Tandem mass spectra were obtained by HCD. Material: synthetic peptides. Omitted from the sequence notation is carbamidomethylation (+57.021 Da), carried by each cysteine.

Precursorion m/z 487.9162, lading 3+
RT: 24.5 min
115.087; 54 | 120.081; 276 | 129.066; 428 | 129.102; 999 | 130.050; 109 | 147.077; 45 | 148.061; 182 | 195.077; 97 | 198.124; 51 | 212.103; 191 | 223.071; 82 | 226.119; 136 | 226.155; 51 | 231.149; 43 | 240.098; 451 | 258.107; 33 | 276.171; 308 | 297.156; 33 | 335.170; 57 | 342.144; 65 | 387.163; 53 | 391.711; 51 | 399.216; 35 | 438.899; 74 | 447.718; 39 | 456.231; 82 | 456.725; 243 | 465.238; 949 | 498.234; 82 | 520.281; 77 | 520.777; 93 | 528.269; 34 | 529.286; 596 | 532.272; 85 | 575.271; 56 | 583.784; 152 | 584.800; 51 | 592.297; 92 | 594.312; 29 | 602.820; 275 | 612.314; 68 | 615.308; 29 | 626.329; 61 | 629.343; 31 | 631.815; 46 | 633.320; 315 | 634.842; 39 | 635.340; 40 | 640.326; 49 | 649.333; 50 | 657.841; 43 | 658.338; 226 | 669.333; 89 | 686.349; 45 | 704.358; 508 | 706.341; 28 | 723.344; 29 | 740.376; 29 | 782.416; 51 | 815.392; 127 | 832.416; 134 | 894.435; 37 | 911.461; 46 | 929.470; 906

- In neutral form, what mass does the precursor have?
  Taking the proton mass 1.00728 off the m/z and then multiplying by 3 gives 1460.727 Da.

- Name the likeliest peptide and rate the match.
  EQFKPQATRDLE (prob. 99%)

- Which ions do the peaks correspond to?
  immonium F at 120.081, y1-H2O at 130.050, y1 at 148.061, int(PQ-CO) at 198.124, int(PQ) at 226.119, int(KP) at 226.155, b2-H2O at 240.098, b2 at 258.107, int(FK) at 276.171, int(PQA) at 297.156, b3-H2O at 387.163, y8-H2O²⁺ at 456.231, y8²⁺ at 465.238, y9-H2O²⁺ at 520.281, y9-NH3²⁺ at 520.777, y9²⁺ at 529.286, y4 at 532.272, b10-H2O²⁺ at 592.297, y10-NH3²⁺ at 594.312, y10²⁺ at 602.820, b5-H2O at 612.314, y5-H2O at 615.308, y5 at 633.320, b11-NH3²⁺ at 649.333, b11²⁺ at 657.841, y11-NH3²⁺ at 658.338, int(PQATRD) at 669.333, y6-H2O at 686.349, y6 at 704.358, b6-H2O at 740.376, y7-NH3 at 815.392, y7 at 832.416, y8-H2O at 911.461, y8 at 929.470

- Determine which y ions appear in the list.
  y1, y4, y5, y6, y7, y8, y9 and y10.

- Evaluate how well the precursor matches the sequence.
  That is an error of +0.6 ppm, since the calculated m/z is 487.9159.

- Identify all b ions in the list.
  b2 and b11.